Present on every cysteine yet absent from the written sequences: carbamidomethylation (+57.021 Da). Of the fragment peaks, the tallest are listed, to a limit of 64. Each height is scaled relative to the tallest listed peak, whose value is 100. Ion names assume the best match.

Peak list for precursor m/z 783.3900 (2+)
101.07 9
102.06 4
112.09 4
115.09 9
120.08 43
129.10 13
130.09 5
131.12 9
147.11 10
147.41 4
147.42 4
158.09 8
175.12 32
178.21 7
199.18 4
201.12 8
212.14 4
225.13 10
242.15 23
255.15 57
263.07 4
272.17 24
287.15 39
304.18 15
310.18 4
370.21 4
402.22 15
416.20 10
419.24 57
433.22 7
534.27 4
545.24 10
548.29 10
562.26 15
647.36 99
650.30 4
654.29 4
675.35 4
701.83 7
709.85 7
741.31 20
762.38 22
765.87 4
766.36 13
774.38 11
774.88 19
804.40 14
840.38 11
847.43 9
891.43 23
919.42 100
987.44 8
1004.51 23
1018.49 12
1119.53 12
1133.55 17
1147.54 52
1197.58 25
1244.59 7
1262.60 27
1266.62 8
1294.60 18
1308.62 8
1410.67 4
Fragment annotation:
102.06 → imm. E
112.09 → imm. R-NH3
120.08 → imm. F
158.09 → y(1)-NH3
175.12 → y(1)
255.15 → y(2)-NH3
272.17 → y(2)
287.15 → b(2)-NH3
304.18 → b(2)
402.22 → y(3)-NH3
416.20 → b(3)-NH3
419.24 → y(3)
433.22 → b(3)
534.27 → a(4)
545.24 → b(4)-NH3
548.29 → y(4)
562.26 → b(4)
647.36 → y(5)
675.35 → b(5)
709.85 → y(11)(2+)
762.38 → y(6)
774.38 → precursor-H2O(2+)
774.88 → precursor-NH3(2+)
804.40 → b(6)
891.43 → y(7)
919.42 → b(7)
1004.51 → y(8)
1018.49 → b(8)
1119.53 → a(9)
1133.55 → y(9)
1147.54 → b(9)
1244.59 → y(10)-H2O
1262.60 → y(10)
1266.62 → a(10)
1294.60 → b(10)
Matches:
#1 FREEIEDVEFPR, confident, 99%
Modifications: none; Molecular formula: C70H104N18O23; Monoisotopic mass: 1564.7522 Da; Error: +8.5 ppm; Share of listed intensity explained: 77%; Cleavages seen: 11 of 11; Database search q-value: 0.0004; Observed mass: 1564.765 Da; Peptide ends: one end was not made by the enzyme

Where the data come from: The sample: run type: standard; material: synthetic tryptic peptide pool. Spectra were acquired by HCD fragmentation; the instrument was Orbitrap Fusion ETD. These are synthetic peptides, not a digest.